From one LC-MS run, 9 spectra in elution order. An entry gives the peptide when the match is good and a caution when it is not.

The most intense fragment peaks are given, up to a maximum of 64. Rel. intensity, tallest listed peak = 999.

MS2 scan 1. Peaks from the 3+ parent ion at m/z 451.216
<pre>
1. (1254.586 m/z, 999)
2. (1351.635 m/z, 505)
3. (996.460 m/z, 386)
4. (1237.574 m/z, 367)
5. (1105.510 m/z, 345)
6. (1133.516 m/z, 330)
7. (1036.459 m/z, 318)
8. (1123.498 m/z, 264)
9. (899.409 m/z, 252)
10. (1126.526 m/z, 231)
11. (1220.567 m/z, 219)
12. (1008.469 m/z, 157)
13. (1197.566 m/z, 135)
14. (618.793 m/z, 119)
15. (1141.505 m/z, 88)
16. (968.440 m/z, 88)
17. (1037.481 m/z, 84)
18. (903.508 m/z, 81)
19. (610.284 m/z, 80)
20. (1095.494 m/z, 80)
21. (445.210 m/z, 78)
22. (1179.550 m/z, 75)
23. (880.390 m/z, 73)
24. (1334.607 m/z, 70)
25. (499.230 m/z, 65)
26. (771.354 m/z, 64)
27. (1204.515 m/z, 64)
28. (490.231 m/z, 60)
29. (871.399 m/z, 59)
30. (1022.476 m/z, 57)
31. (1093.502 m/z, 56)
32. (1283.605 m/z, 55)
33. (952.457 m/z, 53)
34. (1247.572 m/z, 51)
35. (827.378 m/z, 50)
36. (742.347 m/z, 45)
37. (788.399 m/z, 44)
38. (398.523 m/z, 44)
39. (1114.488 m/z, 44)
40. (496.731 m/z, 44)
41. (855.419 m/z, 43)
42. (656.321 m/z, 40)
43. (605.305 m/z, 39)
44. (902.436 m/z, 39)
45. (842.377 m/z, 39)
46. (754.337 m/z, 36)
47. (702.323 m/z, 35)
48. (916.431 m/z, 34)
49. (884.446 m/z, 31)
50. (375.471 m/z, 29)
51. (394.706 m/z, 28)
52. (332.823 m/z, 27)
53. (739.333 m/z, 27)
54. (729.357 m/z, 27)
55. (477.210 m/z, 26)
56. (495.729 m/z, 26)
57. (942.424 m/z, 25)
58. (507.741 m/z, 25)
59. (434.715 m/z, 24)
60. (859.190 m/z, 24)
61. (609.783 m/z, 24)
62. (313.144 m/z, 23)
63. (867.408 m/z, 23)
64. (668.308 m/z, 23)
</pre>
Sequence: PGASHNRFEHSL
Assignment confidence: highly likely
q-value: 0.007
Fragment matches: y(6) 788.399; y(6)^2 394.706; y(7) 902.436; y(9) 1126.526; y(10) 1197.566; y(11) 1254.586; b(4) 313.144; b(8) 867.408; b(9) 996.460; b(10) 1133.516; b(11) 1220.567; y(6)-NH3 771.354; y(7)-H2O 884.446; y(8)-NH3 1022.476; y(10)-H2O 1179.550; y(11)-NH3 1237.574; y(11)-H2O^2 618.793; b(7)-H2O 702.323; a(10) 1105.510; parent-H2O^3 445.210; parent 1351.635

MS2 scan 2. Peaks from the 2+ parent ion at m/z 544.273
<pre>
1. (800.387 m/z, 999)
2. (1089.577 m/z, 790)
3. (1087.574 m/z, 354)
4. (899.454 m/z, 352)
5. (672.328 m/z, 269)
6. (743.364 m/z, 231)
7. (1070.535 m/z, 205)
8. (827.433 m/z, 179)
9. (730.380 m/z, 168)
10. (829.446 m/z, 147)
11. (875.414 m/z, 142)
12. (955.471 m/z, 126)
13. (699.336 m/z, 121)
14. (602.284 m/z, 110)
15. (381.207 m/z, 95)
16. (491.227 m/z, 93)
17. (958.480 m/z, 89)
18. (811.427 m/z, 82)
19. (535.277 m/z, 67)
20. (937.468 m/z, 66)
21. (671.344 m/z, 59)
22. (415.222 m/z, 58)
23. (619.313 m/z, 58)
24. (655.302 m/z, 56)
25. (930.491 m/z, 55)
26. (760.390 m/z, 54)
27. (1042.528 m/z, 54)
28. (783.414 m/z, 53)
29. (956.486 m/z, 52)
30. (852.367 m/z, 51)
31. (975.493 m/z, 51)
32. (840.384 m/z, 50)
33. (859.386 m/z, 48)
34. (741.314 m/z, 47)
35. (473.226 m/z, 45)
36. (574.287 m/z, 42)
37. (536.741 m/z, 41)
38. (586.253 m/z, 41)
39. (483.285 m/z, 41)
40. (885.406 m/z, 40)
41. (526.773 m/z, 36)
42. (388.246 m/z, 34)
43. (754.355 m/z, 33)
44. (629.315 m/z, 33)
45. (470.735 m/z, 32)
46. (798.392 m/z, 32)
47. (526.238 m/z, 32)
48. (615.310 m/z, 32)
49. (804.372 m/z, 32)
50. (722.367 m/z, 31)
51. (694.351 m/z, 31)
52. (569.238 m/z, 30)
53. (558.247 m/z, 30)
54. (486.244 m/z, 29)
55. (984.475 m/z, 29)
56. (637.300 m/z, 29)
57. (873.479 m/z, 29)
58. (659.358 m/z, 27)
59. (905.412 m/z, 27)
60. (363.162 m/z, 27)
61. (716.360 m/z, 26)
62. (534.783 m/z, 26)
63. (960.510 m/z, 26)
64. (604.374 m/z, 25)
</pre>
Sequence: STVGAGAYAYK
Assignment confidence: highly likely
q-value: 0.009
Fragment matches: y(3) 381.207; y(5) 615.310; y(6) 672.328; y(7) 743.364; y(8) 800.387; y(9) 899.454; b(6) 473.226; y(6)-NH3 655.302; AGAY internal 363.162
Likely co-fragmented peptide: NRDEAIKQL [z=2] - y(3) 388.246; b(5) 586.253; b(6) 699.336; b(7) 827.433

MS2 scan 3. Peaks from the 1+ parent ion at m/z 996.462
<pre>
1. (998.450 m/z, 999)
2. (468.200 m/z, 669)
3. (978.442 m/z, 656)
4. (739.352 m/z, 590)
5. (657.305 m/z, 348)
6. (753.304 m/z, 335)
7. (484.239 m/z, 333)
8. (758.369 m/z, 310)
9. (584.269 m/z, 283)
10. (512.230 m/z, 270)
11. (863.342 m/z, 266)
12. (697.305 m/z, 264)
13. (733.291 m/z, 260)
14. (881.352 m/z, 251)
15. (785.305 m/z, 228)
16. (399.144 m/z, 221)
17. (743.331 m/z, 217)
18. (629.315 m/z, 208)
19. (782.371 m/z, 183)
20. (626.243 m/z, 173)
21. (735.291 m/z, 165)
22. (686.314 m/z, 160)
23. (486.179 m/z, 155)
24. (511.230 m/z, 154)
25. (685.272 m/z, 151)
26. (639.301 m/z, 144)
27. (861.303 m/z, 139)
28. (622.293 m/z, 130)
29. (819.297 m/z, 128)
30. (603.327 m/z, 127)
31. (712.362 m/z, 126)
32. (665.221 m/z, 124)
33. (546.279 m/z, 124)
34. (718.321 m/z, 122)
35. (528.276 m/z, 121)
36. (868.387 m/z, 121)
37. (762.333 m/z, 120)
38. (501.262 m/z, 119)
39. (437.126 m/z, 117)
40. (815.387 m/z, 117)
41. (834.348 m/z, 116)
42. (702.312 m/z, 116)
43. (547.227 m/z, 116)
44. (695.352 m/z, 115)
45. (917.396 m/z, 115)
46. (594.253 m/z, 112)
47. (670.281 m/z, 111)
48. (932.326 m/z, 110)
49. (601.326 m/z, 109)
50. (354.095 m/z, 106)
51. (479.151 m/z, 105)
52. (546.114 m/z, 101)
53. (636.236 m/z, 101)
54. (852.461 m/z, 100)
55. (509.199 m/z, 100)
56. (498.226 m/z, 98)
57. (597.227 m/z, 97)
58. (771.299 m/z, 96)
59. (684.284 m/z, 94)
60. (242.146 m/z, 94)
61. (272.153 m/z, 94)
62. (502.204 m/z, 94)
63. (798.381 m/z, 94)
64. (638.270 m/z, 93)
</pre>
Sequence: QETGIQTGY
Assignment confidence: highly likely
Lower-ranked matches: LPDSPFTGY (less likely)
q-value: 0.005
Fragment matches under the best match: y(4) 468.200; y(7) 739.352; y(8) 868.387; b(6) 657.305; b(7) 758.369; b(8) 815.387; b(4)-NH3 399.144; b(5)-H2O 511.230; b(5)-NH3 512.230; b(6)-H2O 639.301; a(6) 629.315; parent-H2O 978.442; TGI internal 272.153

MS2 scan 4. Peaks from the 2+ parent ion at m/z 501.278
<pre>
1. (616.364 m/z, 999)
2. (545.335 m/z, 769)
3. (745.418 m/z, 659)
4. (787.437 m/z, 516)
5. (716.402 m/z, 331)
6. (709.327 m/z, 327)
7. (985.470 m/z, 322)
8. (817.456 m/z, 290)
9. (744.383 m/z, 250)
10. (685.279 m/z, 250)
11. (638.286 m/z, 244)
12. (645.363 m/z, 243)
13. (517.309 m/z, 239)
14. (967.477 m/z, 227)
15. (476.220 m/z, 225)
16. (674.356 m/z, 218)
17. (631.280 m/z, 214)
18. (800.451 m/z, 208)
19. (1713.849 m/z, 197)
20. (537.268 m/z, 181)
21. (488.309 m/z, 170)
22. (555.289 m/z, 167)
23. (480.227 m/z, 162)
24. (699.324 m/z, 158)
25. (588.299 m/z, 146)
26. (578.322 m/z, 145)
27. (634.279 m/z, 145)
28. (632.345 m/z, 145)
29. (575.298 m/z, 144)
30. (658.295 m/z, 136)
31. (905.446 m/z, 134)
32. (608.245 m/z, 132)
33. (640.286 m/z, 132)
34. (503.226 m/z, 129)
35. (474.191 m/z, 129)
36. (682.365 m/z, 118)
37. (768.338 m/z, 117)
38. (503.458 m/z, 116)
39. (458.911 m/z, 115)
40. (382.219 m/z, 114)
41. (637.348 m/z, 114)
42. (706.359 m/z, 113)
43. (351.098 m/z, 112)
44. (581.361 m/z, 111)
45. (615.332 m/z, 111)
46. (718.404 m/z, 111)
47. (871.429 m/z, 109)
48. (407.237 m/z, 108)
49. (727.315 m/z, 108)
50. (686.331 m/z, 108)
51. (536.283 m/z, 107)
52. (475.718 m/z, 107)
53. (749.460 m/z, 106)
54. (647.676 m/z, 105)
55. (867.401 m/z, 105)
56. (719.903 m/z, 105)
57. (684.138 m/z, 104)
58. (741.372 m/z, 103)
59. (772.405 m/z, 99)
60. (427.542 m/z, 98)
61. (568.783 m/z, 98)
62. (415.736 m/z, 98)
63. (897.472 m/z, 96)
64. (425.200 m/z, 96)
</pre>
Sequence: unassigned

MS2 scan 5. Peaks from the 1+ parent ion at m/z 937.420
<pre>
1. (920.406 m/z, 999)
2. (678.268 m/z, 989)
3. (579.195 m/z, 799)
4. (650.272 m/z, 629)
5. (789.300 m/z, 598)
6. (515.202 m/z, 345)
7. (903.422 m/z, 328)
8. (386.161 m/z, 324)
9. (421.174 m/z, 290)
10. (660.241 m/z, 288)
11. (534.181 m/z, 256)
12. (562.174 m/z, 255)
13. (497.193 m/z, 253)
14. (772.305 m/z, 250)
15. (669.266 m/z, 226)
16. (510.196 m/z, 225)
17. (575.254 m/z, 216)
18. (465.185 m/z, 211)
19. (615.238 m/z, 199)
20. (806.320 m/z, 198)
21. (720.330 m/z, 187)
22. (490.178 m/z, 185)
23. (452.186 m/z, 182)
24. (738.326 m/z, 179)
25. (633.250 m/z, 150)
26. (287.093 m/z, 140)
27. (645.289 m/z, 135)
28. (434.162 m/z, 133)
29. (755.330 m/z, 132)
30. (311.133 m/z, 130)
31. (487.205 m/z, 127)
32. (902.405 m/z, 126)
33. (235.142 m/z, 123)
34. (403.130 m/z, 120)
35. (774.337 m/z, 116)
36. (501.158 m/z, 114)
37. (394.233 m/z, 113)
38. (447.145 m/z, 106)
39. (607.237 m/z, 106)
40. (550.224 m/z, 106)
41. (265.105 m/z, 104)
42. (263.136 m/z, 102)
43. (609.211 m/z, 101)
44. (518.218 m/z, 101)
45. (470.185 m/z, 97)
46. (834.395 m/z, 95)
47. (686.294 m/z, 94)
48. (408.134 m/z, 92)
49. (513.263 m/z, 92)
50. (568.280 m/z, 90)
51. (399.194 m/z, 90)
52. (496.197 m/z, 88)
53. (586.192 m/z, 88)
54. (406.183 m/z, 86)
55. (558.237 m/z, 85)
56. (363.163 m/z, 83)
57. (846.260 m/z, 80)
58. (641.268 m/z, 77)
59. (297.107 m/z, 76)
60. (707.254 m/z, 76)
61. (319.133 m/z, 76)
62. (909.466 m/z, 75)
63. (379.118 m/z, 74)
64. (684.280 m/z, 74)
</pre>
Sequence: YEDGNVQL
Assignment confidence: highly likely
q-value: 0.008
Fragment matches: b(3) 408.134; b(5) 579.195; b(6) 678.268; b(7) 806.320; y(5)-NH3 513.263; b(4)-H2O 447.145; b(5)-NH3 562.174; b(7)-NH3 789.300; a(6) 650.272; DGN internal 287.093; DGNV internal 386.161; GNVQ internal 399.194

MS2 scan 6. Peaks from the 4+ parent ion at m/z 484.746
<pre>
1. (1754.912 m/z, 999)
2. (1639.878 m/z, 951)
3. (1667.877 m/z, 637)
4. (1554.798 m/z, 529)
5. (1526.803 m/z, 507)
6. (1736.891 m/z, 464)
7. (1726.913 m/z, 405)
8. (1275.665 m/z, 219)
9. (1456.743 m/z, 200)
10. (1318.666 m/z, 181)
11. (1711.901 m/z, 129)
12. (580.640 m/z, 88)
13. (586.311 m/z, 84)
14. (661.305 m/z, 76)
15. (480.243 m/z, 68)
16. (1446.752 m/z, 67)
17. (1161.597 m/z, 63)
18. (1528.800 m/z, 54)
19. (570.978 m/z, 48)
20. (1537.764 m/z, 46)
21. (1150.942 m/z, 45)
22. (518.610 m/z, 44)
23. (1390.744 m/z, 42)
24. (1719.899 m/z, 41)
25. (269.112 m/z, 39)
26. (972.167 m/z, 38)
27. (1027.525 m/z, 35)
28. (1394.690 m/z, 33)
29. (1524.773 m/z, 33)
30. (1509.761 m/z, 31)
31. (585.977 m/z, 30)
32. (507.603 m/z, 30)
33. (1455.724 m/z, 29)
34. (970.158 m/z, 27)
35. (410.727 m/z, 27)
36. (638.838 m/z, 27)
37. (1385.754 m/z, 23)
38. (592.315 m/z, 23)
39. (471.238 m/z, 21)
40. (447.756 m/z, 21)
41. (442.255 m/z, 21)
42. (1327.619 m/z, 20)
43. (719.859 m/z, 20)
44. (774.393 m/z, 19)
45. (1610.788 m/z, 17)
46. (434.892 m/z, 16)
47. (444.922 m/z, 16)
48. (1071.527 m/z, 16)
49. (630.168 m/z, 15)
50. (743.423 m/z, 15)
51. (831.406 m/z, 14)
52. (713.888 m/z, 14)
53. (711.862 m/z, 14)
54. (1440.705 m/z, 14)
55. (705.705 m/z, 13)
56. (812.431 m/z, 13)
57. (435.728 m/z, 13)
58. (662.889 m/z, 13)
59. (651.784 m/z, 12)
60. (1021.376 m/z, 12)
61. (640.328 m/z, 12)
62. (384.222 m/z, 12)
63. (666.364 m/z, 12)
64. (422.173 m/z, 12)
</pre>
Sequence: no reliable match

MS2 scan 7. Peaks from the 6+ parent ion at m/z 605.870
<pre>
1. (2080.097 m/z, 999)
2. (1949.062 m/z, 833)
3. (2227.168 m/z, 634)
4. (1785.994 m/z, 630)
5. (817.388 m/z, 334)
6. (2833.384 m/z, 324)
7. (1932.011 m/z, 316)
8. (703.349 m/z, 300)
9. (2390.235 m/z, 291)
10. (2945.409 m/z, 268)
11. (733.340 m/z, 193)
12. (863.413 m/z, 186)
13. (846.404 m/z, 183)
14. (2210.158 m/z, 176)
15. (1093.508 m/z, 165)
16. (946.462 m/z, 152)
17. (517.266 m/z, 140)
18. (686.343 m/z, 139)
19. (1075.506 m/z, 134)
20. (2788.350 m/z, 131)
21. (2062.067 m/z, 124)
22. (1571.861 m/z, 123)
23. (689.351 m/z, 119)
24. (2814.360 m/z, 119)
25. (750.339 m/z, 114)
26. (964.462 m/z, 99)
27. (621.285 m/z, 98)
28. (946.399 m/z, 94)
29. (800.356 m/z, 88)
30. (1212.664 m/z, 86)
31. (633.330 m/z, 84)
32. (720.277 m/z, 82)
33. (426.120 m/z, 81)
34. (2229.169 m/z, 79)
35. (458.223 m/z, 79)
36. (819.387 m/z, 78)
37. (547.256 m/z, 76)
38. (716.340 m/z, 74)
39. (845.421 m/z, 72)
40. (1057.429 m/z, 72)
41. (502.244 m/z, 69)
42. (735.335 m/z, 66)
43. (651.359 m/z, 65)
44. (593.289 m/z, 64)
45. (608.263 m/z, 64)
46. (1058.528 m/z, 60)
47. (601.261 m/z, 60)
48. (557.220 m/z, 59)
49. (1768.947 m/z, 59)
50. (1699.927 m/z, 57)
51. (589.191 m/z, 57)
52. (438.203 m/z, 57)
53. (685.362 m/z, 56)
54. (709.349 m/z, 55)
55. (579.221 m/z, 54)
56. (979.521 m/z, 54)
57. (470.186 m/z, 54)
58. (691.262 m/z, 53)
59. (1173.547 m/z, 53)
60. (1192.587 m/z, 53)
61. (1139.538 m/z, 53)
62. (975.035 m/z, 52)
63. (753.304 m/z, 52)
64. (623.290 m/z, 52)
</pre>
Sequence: unknown

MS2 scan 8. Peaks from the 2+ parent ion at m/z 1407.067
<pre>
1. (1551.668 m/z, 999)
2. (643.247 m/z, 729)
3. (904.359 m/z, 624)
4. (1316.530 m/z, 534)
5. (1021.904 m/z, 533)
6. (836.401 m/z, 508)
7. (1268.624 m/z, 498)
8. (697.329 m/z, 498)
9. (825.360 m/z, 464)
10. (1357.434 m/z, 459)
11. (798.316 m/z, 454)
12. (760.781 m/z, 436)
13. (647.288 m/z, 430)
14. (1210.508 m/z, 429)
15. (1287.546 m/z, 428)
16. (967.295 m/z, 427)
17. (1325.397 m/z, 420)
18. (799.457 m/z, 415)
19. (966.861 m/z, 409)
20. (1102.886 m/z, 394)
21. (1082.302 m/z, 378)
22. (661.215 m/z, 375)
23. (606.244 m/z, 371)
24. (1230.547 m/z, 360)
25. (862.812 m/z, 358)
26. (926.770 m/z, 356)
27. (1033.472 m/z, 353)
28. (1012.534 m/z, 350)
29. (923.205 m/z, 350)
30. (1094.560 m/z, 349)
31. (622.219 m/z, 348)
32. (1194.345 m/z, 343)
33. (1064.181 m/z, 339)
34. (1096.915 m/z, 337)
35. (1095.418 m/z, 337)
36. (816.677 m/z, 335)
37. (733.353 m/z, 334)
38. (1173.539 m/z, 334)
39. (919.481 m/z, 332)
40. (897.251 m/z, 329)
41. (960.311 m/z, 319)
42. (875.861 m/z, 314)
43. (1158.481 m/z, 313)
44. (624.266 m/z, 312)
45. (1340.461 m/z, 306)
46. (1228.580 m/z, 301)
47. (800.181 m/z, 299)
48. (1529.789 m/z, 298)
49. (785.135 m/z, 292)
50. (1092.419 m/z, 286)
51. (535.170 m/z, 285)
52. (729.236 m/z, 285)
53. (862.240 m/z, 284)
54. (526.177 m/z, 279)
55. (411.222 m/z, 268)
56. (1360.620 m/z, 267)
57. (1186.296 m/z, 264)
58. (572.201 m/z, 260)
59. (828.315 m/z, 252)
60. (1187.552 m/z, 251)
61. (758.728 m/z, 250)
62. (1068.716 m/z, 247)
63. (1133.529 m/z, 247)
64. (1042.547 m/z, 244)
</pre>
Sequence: unassigned

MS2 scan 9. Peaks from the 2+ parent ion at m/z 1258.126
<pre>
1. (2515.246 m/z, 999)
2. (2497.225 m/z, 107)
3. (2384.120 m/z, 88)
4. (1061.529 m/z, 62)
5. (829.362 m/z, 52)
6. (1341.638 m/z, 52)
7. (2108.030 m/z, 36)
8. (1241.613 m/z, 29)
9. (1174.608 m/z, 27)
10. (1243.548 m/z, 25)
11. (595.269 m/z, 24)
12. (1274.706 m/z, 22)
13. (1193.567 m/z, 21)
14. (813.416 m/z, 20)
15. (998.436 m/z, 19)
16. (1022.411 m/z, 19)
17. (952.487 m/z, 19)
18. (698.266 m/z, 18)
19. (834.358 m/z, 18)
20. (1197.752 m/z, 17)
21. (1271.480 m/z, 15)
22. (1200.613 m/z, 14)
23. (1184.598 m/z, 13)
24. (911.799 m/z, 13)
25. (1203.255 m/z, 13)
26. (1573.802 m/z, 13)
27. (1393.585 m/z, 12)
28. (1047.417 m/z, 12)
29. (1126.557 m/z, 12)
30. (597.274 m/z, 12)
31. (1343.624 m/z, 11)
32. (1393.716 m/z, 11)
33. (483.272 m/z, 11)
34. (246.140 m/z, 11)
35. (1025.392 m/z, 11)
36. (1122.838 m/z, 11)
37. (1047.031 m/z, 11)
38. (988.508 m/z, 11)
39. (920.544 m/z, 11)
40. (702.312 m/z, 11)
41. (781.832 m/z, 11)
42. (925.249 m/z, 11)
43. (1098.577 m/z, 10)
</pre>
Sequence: LSQNQGGKTFIVGDQISFADYNL
Assignment confidence: highly likely
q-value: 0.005
Fragment matches: y(2) 246.140; y(5) 595.269; y(7) 829.362; y(12) 1341.638; b(8) 813.416; b(10) 1061.529; b(11) 1174.608; b(15) 1573.802; b(22) 2384.120; b(18)-NH3^2 952.487; b(21)-H2O^2 1126.557; parent 2515.246

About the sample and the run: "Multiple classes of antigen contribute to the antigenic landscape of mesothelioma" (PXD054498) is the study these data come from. The sample derives from Homo sapiens. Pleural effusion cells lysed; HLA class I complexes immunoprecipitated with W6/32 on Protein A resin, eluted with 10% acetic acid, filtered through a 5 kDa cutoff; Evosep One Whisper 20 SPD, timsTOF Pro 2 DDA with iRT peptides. Sample details: material: pleural effusion cells; clinical group: epithelioid malignant pleural mesothelioma; extract: HLA class I peptides (W6/32 immunoprecipitation). Enzyme field: none; sample not digested. Tandem mass spectra were obtained on Bruker Daltonics timsTOF series.